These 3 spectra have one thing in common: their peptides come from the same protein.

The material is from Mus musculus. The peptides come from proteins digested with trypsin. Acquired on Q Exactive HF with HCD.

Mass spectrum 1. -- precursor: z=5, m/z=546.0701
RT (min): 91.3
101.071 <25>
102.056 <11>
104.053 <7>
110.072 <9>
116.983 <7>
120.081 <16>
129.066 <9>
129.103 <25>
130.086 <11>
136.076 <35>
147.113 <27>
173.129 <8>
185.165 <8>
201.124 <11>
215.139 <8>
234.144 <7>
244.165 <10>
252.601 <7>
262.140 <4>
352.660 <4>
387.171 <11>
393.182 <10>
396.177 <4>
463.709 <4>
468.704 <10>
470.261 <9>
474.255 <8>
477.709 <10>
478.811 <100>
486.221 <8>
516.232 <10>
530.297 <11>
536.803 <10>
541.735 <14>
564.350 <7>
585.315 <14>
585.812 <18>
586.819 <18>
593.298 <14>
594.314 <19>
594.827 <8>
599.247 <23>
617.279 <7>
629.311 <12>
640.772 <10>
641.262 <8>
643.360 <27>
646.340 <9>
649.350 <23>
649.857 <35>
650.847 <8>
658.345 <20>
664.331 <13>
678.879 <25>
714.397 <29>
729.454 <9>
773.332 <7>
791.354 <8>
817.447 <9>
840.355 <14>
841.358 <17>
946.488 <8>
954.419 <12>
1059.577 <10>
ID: HNHDLSSYQDTIQQLENELRGTK, near certain
Matched peaks: 147.113 -> y1 | 817.447 -> y7 | 946.488 -> y8 | 1059.577 -> y9 | 530.297 -> y9²⁺ | 594.314 -> y10²⁺ | 658.345 -> y11²⁺ | 252.601 -> b4²⁺ | 617.279 -> b5 | 352.660 -> b6²⁺ | 791.354 -> b7 | 396.177 -> b7²⁺ | 954.419 -> b8 | 477.709 -> b8²⁺ | 541.735 -> b9²⁺ | 599.247 -> b10²⁺ | 129.103 -> y1-H2O | 130.086 -> y1-NH3 | 585.315 -> y10-H2O²⁺ | 585.812 -> y10-NH3²⁺ | 649.350 -> y11-H2O²⁺ | 773.332 -> b7-H2O | 387.171 -> b7-H2O²⁺ | 468.704 -> b8-H2O²⁺ | 640.772 -> b11-H2O²⁺ | 641.262 -> b11-NH3²⁺ | 486.221 -> internal LENE | 101.071 -> immonium Q | 102.056 -> immonium E | 110.072 -> immonium H | 136.076 -> immonium Y | 649.857 -> y11-H2O²⁺ iso1

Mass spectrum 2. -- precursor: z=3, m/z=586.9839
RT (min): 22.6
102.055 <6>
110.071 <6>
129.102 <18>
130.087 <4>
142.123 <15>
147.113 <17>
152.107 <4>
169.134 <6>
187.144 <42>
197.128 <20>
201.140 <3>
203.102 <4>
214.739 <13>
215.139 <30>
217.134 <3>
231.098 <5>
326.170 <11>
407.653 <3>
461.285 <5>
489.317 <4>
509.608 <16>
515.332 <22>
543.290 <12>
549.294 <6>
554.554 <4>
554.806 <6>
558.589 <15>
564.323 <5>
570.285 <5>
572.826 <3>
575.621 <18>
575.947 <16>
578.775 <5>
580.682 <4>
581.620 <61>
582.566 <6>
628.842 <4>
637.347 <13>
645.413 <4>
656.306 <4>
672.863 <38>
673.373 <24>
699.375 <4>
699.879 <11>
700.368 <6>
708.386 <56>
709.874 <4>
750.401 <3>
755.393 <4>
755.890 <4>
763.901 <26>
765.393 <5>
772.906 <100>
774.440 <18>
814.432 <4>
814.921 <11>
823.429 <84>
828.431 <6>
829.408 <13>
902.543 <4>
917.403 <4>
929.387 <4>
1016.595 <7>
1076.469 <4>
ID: LTEAAEQNKEAIRSAK, near certain
Matched peaks: 147.113 -> y1 | 461.285 -> y4 | 774.440 -> y7 | 902.543 -> y8 | 1016.595 -> y9 | 572.826 -> y10²⁺ | 637.347 -> y11²⁺ | 672.863 -> y12²⁺ | 708.386 -> y13²⁺ | 772.906 -> y14²⁺ | 823.429 -> y15²⁺ | 215.139 -> b2 | 129.102 -> y1-H2O | 130.087 -> y1-NH3 | 628.842 -> y11-NH3²⁺ | 699.375 -> y13-H2O²⁺ | 699.879 -> y13-NH3²⁺ | 763.901 -> y14-H2O²⁺ | 814.432 -> y15-H2O²⁺ | 814.921 -> y15-NH3²⁺ | 197.128 -> b2-H2O | 326.170 -> b3-H2O | 187.144 -> a2 | 203.102 -> internal TE-CO | 231.098 -> internal TE | 102.055 -> immonium E

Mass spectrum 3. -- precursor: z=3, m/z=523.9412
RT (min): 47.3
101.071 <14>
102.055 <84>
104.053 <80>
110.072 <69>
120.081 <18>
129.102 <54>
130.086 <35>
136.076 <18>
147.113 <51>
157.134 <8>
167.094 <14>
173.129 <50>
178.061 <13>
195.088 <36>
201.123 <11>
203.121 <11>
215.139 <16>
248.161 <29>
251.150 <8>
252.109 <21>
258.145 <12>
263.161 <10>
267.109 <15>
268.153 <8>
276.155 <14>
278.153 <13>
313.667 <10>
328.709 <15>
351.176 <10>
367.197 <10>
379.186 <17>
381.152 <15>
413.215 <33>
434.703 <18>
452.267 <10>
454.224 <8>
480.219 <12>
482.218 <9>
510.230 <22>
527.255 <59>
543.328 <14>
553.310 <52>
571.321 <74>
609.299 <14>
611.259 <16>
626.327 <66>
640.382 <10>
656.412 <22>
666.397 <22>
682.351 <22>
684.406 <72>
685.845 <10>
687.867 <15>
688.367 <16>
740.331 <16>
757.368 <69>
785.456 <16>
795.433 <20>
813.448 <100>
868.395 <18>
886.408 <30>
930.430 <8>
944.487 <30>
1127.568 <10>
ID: ELRATLEMVNHEK, near certain
Matched peaks: 147.113 -> y1 | 276.155 -> y2 | 413.215 -> y3 | 527.255 -> y4 | 626.327 -> y5 | 313.667 -> y5²⁺ | 757.368 -> y6 | 379.186 -> y6²⁺ | 886.408 -> y7 | 571.321 -> b5 | 684.406 -> b6 | 813.448 -> b7 | 944.487 -> b8 | 129.102 -> y1-H2O | 130.086 -> y1-NH3 | 258.145 -> y2-H2O | 510.230 -> y4-NH3 | 609.299 -> y5-NH3 | 868.395 -> y7-H2O | 434.703 -> y7-H2O²⁺ | 452.267 -> b4-H2O | 553.310 -> b5-H2O | 666.397 -> b6-H2O | 795.433 -> b7-H2O | 102.055 -> a1 | 215.139 -> a2 | 543.328 -> a5 | 656.412 -> a6 | 785.456 -> a7 | 252.109 -> internal NH | 267.109 -> internal HE | 351.176 -> internal VNH | 381.152 -> internal NHE | 480.219 -> internal VNHE | 482.218 -> internal MVNH | 104.053 -> immonium M | 110.072 -> immonium H

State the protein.
Neurofilament medium polypeptide (Nefm, P08553).

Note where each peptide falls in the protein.
ELRATLEMVNHEK (154-166), LTEAAEQNKEAIRSAK (297-312), HNHDLSSYQDTIQQLENELRGTK (350-372).

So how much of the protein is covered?
The sequence coverage is 52 of 848 residues, equal to 6%.